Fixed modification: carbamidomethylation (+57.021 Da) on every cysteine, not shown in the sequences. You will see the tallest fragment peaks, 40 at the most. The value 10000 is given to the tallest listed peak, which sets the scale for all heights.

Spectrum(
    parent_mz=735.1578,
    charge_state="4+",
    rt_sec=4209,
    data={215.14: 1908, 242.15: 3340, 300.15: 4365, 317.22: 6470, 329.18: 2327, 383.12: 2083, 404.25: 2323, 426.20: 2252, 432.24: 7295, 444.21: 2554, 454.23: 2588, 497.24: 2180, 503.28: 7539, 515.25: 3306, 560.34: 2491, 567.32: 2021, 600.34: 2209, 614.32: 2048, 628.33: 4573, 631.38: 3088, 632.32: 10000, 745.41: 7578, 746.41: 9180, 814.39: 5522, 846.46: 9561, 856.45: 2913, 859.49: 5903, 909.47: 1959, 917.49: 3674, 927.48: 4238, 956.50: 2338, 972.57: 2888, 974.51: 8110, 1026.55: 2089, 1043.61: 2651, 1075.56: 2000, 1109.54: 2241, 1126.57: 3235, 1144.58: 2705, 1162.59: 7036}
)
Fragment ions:
317.22	y3 +AVK
404.25	y4 +S
560.34	y6 +GV
631.38	y7 +A
746.41	y8 +D
859.49	y9 +I
972.57	y10 +L
1043.61	y11 +A
856.45	b8
242.15	int(LGA)
300.15	int(IDA)
329.18	int(VATG)
454.23	int(PDLQ)
567.32	int(PDLQI)
Candidates:
1) AAFPDLQIIGGNVATGLGAQALIDAGVSAVK | 90%
Calculated monoisotopic mass: 2936.5971 Da
Precursor error: +1.7 ppm
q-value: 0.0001
Source protein: Inosine-5'-monophosphate dehydrogenase (guaB, B6EGZ5)
Location: 266-296
Measured neutral mass: 2936.602 Da
Order taken from the database: A1-I8, I9-Q20, G26-V27, A29-K31

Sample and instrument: Material from Aliivibrio salmonicida LFI1238 was analysed. Experimental condition: strain: LFI1238; medium: minimal medium with 1% beta-chitin as sole carbon source; time: mid-exponential phase. Proteolytic enzyme: trypsin. The measurements used Q Exactive as the mass spectrometer and HCD for fragmentation.